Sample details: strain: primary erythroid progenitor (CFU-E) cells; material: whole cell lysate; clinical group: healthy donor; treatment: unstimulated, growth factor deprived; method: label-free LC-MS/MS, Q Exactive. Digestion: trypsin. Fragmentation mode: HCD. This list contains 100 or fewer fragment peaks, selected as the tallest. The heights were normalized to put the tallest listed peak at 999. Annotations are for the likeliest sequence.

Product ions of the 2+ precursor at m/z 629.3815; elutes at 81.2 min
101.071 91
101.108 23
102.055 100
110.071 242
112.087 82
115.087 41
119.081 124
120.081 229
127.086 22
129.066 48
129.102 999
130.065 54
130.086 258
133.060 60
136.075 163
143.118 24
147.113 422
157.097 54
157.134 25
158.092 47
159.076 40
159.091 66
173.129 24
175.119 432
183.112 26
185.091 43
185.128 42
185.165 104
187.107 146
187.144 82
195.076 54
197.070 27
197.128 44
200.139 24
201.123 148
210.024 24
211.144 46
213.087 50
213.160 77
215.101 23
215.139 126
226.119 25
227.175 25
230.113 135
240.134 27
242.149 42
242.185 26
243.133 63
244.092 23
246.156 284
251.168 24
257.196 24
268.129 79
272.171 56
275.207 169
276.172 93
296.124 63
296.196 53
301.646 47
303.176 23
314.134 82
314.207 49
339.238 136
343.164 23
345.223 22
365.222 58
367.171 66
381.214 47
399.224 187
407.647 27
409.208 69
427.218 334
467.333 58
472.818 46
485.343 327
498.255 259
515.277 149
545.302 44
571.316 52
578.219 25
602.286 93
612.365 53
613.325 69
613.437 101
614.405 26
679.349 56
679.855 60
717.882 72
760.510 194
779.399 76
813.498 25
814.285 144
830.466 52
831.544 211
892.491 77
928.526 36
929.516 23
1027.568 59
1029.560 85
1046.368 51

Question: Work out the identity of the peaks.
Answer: {"147.11": "y1 +K", "275.21": "y2 +K", "485.34": "y4 +PI", "613.44": "y5 +K", "760.51": "y6 +F", "831.54": "y7 +A", "472.82": "y8^2 +L", "213.09": "b2 +[Gln->pyro-Glu]-QT", "314.13": "b3 +T", "427.22": "b4 +L", "498.26": "b5 +A", "129.10": "y1-18", "130.09": "y1-17", "257.20": "y2-18", "467.33": "y4-18", "195.08": "b2-18", "296.12": "b3-18", "409.21": "b4-18", "185.09": "a2", "399.22": "a4", "339.24": "internal-KPI", "101.07": "immonium Q", "101.11": "immonium K", "120.08": "immonium F"}

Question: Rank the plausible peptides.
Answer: [Gln->pyro-Glu]-QTTLAFKPIKK
P(correct): 0.99

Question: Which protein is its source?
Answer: DNA topoisomerase 2-alpha (TOP2A, P11388), residues 1277 to 1287.

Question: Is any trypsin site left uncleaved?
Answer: 1 found, after K10.

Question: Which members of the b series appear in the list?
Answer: b2, b3, b4 and b5.

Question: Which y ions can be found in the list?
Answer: y1, y2, y4, y5, y6, y7 and y8.